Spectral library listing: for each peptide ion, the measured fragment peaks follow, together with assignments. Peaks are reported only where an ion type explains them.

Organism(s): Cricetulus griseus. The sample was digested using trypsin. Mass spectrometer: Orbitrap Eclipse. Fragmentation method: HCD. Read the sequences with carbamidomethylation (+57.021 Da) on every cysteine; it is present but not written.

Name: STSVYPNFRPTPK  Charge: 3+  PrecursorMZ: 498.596
> 159.1123 (49) "int(SV-CO)"
> 161.0914 (51) "a2"
> 171.0762 (24) "b2-H2O"
> 187.1075 (24) "int(SV)"
> 189.0864 (44) "b2"
> 233.1280 (13) "int(YP-CO)"
> 244.1648 (21) "y2"
> 258.1080 (18) "b3-H2O"
> 261.1227 (17) "int(YP)"
> 469.7655 (15) "y8-H2O++"
> 470.2548 (12) "y8-NH3++"
> 478.7681 (100) "y8++"
> 560.2990 (95) "y9++"
> 609.8369 (9) "y10++"
> 653.3518 (22) "y11++"
> 653.8522 (23) "y11++ M+1"
> 713.3682 (10) "int(PNFRPT)"
> 859.4757 (19) "y7"
> 956.5281 (84) "y8"
> 1119.5854 (18) "y9"
Match confidence: 99%

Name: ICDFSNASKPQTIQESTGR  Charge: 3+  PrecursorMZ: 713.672
> 216.1333 (11) "int(SK)"
> 226.1184 (5) "int(PQ)"
> 246.1258 (13) "a2"
> 273.1191 (5) "int(SNA)"
> 274.1211 (31) "b2"
> 276.0641 (25) "int(CD)"
> 360.1503 (5) "int(SNAS)"
> 389.1476 (26) "b3"
> 423.1329 (9) "int(CDF)"
> 549.2615 (11) "y5"
> 558.7838 (19) "y10++"
> 622.8320 (8) "y11++"
> 666.3521 (12) "y12++"
> 677.3189 (23) "y6"
> 701.8654 (15) "y13++"
> 758.8867 (17) "y14++"
> 790.4027 (10) "y7"
> 793.8953 (4) "y15-NH3++"
> 802.4036 (41) "y15++"
> 867.4279 (7) "y16-NH3++"
> 875.9394 (30) "y16++"
> 891.4470 (13) "y8"
> 924.9426 (10) "y17-NH3++"
> 933.4498 (75) "y17++"
> 1004.4631 (5) "y18-H2O++"
> 1004.9482 (6) "y18-NH3++"
> 1013.4654 (36) "y18++"
> 1099.5413 (5) "y10-NH3"
> 1116.5596 (100) "y10"
> 1244.6617 (6) "y11"
> 1331.6815 (10) "y12"
Match confidence: 99%

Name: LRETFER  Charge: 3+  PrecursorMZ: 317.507
> 102.0548 (7) "imm. E"
> 120.0805 (100) "imm. F"
> 158.0931 (4) "y1-NH3"
> 175.1185 (37) "y1"
> 226.1190 (6) "y3++"
> 253.1664 (10) "b2-NH3"
> 270.1927 (6) "b2"
> 286.1494 (12) "y2-H2O"
> 304.1607 (40) "y2"
> 371.2374 (4) "a3"
> 399.2360 (6) "b3"
> 410.2087 (9) "y6-H2O++"
> 410.7051 (4) "y6-NH3++"
> 419.2193 (16) "y6++"
> 451.2296 (23) "y3"
> 482.2723 (7) "b4-H2O"
> 500.2820 (14) "b4"
Match confidence: 99%

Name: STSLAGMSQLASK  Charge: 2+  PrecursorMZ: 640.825
> 147.1124 (17) "y1"
> 161.0912 (14) "a2"
> 171.0759 (17) "b2-H2O"
> 173.1280 (32) "int(SL-CO)"
> 189.0864 (16) "b2"
> 201.1228 (18) "int(SL)"
> 234.1448 (15) "y2"
> 258.1082 (60) "b3-H2O"
> 272.1598 (10) "int(SLA)"
> 276.1187 (12) "b3"
> 305.1807 (12) "y3"
> 371.1917 (24) "b4-H2O"
> 389.2004 (8) "b4"
> 633.3525 (20) "y6"
> 764.3962 (14) "y7"
> 821.4162 (100) "y8"
> 892.4518 (92) "y9"
> 1005.5478 (15) "y10"
> 1092.5682 (24) "y11"
Match confidence: 99%